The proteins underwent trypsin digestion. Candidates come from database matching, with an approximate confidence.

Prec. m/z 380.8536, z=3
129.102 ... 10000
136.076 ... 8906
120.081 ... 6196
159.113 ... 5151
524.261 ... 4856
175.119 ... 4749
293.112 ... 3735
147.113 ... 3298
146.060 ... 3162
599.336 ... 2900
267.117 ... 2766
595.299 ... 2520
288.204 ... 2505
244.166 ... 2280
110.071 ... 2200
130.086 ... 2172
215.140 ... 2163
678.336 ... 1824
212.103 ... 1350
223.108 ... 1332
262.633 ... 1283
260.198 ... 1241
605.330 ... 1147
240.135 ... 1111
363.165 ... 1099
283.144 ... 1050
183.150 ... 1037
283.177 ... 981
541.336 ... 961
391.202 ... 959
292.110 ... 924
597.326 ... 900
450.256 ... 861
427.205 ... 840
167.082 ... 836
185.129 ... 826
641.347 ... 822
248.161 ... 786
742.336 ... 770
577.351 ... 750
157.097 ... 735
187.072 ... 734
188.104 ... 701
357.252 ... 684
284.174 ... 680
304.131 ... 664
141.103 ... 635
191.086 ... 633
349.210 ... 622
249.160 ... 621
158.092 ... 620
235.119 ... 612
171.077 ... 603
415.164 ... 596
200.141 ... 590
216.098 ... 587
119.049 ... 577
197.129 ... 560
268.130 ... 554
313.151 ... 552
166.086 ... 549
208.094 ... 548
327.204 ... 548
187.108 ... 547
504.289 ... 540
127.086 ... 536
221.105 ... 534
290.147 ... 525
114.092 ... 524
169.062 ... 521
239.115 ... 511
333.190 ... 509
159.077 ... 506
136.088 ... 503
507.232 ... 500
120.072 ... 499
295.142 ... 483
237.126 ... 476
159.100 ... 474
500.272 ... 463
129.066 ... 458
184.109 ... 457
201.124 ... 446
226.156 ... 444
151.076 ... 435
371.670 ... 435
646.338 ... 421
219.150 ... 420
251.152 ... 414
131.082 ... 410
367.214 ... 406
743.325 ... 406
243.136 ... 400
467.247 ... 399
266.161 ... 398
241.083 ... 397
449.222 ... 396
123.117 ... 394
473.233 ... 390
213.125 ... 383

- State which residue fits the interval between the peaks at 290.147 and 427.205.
  Observed 137.058, residue mass 137.059, matched to histidine (H).

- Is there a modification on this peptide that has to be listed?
  Yes (oxidation on M5).

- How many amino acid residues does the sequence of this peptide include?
  Length: 10 residues.

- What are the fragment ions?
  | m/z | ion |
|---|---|
| 110.071 | H immonium |
| 158.092 | y1-NH3 |
| 175.119 | y1 |
| 215.140 | a2 |
| 243.136 | b2 |
| 262.633 | y4++ |
| 290.147 | y2 |
| 371.670 | y6++ |
| 427.205 | y3 |
| 507.232 | y4-NH3 |
| 524.261 | y4 |
| 595.299 | y5 |
| 678.336 | y6-CH4SO |
| 742.336 | y6 |

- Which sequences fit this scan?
  1. IEGVM(+15.99)APHDR (very strong)

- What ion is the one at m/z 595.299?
  mz=595.299; ion=y5; description=the last 5 residues (APHDR), charge 1+